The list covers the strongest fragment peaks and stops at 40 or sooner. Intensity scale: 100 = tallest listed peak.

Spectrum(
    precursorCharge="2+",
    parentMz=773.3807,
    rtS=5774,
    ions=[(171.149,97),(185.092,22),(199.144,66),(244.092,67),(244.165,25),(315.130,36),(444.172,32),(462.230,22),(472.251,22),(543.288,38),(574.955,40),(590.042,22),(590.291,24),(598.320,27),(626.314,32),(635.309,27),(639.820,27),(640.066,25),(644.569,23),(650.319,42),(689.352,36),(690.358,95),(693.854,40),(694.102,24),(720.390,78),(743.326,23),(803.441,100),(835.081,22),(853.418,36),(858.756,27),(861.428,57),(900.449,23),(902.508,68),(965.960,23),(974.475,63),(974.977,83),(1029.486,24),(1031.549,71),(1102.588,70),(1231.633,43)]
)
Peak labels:
244.165 → y(2) +PK
472.251 → y(4) +NN
543.288 → y(5) +A
690.358 → y(6) +F
803.441 → y(7) +I
902.508 → y(8) +V
1031.549 → y(9) +E
1102.588 → y(10) +A
1231.633 → y(11) +E
244.092 → b(3) +DAG
315.130 → b(4) +A
444.172 → b(5) +E
743.326 → b(8) +AEV
Potential peptides:
- DAGAEAEVIFANNPK: 0.99
PTMs: none
Chemical formula: C67H104N18O24
Calculated monoisotopic mass: 1544.7471 Da
Precursor error: -0.2 ppm
Explained intensity: 40%
Backbone bonds with an ion: 10 of 14
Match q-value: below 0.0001
Observed mass: 1544.747 Da

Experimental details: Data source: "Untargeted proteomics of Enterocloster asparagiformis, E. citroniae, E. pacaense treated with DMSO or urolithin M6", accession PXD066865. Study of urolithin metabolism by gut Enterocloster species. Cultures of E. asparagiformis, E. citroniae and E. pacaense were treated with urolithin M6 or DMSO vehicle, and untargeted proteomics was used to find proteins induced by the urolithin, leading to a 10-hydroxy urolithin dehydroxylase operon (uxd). Recorded for this sample: material: cell lysate; treatment: vehicle (DMSO); time: 4 h. Digestion enzyme: trypsin. MS/MS acquired on Orbitrap Fusion.